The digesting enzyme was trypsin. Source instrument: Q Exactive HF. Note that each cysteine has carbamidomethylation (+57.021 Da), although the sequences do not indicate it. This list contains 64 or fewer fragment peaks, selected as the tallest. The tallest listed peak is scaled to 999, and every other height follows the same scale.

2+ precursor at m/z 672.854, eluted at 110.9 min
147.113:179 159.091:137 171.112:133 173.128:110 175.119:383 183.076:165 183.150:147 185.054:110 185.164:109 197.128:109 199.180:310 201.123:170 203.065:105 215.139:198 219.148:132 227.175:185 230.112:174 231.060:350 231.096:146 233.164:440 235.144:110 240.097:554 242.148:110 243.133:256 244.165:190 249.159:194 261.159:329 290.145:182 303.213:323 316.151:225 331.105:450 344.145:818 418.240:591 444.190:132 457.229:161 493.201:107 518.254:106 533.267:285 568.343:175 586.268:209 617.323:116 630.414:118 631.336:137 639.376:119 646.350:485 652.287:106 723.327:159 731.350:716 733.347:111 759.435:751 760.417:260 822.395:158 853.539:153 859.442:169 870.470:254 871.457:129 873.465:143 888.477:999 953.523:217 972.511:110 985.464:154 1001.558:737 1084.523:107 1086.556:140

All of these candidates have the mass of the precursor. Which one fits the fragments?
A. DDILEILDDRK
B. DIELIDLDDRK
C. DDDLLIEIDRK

The peptide is DDILEILDDRK (A). Matched ions (b and y): 12 for A, 5 for B and 4 for C.

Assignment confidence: 0.99
Annotation:
ion	m/z
y7	888.477
b3	344.145
y6	759.435
y8	1001.558
y3	418.240
y5	646.350
b2	231.060
y2	303.213
int(IL-CO)	199.180
y4	533.267
int(LE)	243.133
y7-H2O	870.470
a3	316.151
b5	586.268
int(LE-CO)	215.139
int(IL)	227.175
y1	147.113
b4	457.229
y7-NH3	871.457
a2	203.065